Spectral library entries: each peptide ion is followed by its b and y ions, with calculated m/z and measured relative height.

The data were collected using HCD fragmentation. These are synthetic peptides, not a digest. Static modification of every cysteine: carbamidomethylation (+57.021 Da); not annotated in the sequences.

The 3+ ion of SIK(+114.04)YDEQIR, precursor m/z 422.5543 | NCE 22
175.119 9.0 <y1>;
201.123 17.0 <b2>;
208.634 1.0 <y3++>;
222.134 3.0 <b3++>;
288.203 15.0 <y2>;
330.669 1.0 <y5++>;
361.179 3.0 <b5++>;
412.201 6.0 <y6++>;
416.262 22.0 <y3>;
425.701 2.0 <b6++>;
443.261 9.0 <b3>;
533.270 100.0 <y7++>;
545.304 20.0 <y4>;
589.812 4.0 <y8++>;
606.325 1.0 <b4>;
660.331 23.0 <y5>;
721.352 3.0 <b5>;
823.394 10.0 <y6>;
850.394 1.0 <b6>

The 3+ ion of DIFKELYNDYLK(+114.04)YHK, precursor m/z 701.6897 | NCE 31
147.113 32.0 <y1>;
229.118 65.0 <b2>;
284.172 40.0 <y2>;
345.190 8.0 <y4++>;
376.187 13.0 <b3>;
401.732 19.0 <y5++>;
447.235 53.0 <y3>;
455.239 3.0 <b7++>;
483.264 48.0 <y6++>;
504.282 7.0 <b4>;
512.261 5.0 <b8++>;
540.777 21.0 <y7++>;
569.774 10.0 <b9++>;
597.799 24.0 <y8++>;
633.324 27.0 <b5>;
679.330 23.0 <y9++>;
689.373 100.0 <y4>;
735.872 23.0 <y10++>;
746.408 46.0 <b6>;
800.394 59.0 <y11++>;
802.457 95.0 <y5>;
828.917 3.0 <b12++>;
864.441 70.0 <y12++>;
909.472 27.0 <b7>;
910.449 41.0 <b13++>;
937.975 92.0 <y13++>;
965.520 40.0 <y6>;
978.978 9.0 <b14++>;
1023.515 8.0 <b8>;
1080.547 26.0 <y7>;
1138.542 45.0 <b9>;
1194.590 25.0 <y8>;
1301.605 7.0 <b10>;
1357.654 9.0 <y9>;
1414.689 3.0 <b11>;
1470.738 3.0 <y10>

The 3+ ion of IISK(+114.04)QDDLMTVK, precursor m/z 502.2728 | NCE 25
147.113 8.0 <y1>;
227.175 18.0 <b2>;
246.181 3.0 <y2>;
347.229 7.0 <y3>;
478.269 11.0 <y4>;
591.353 8.0 <y5>;
596.306 10.0 <y9++>;
639.822 100.0 <y10++>;
696.364 31.0 <y11++>;
706.380 8.0 <y6>;
821.407 13.0 <y7>;
914.458 2.0 <b7>;
949.466 17.0 <y8>

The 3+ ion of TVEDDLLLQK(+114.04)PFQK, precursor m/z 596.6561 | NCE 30
147.113 13.0 <y1>;
201.123 56.0 <b2>;
275.171 8.0 <y2>;
330.166 4.0 <b3>;
381.219 3.0 <y5++>;
422.240 6.0 <y3>;
445.193 13.0 <b4>;
445.248 5.0 <y6++>;
501.790 10.0 <y7++>;
519.293 100.0 <y4>;
560.220 6.0 <b5>;
614.874 3.0 <y9++>;
672.388 3.0 <y10++>;
673.304 9.0 <b6>;
729.901 4.0 <y11++>;
761.430 49.0 <y5>;
786.388 8.0 <b7>;
794.422 16.0 <y12++>;
843.957 1.0 <y13++>;
889.489 38.0 <y6>;
899.472 1.0 <b8>;
1002.573 52.0 <y7>;
1115.657 18.0 <y8>;
1228.741 1.0 <y9>

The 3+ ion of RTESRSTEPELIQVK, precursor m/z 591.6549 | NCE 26
147.113 40.0 <y1>;
246.181 40.0 <y2>;
374.240 10.0 <y3>;
387.199 20.0 <b3>;
474.231 50.0 <b4>;
587.278 30.0 <b10++>;
643.820 70.0 <b11++>;
693.883 20.0 <y12++>;
700.362 70.0 <b12++>;
764.392 100.0 <b13++>;
813.926 50.0 <b14++>;
826.503 10.0 <y7>

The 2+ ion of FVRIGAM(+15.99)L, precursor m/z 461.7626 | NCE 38
132.102 15.0 <y1>;
247.144 5.0 <b2>;
279.137 6.0 <y2>;
287.179 2.0 <b5++>;
322.698 3.0 <b6++>;
403.245 22.0 <b3>;
516.329 2.0 <b4>;
573.351 21.0 <b5>;
644.388 100.0 <b6>;
676.381 9.0 <y6>;
775.449 3.0 <y7>;
791.423 7.0 <b7>

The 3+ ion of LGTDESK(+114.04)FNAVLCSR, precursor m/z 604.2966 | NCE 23
171.113 7.0 <b2>;
262.151 4.0 <y2>;
268.136 6.0 <y4++>;
272.160 3.0 <b3>;
317.671 7.0 <y5++>;
353.189 2.0 <y6++>;
387.187 5.0 <b4>;
410.211 3.0 <y7++>;
422.182 25.0 <y3>;
483.745 5.0 <y8++>;
496.738 2.0 <b8++>;
516.230 8.0 <b5>;
535.266 100.0 <y4>;
553.759 12.0 <b9++>;
589.278 27.0 <b10++>;
603.262 3.0 <b6>;
604.814 8.0 <y9++>;
634.334 54.0 <y5>;
638.812 15.0 <b11++>;
648.330 10.0 <y10++>;
695.354 3.0 <b12++>;
705.371 32.0 <y6>;
712.851 6.0 <y11++>;
770.365 11.0 <y12++>;
819.414 17.0 <y7>;
820.888 16.0 <y13++>;
845.400 8.0 <b7>;
849.399 29.0 <y14++>;
966.483 6.0 <y8>;
992.468 8.0 <b8>;
1106.511 3.0 <b9>;
1177.548 7.0 <b10>;
1276.617 2.0 <b11>

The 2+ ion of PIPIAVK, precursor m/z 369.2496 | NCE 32
147.113 23.0 <y1>;
211.144 50.0 <b2>;
246.181 17.0 <y2>;
264.181 15.0 <y5++>;
317.218 40.0 <y3>;
430.302 10.0 <y4>;
492.318 2.0 <b5>;
527.355 100.0 <y5>;
640.439 6.0 <y6>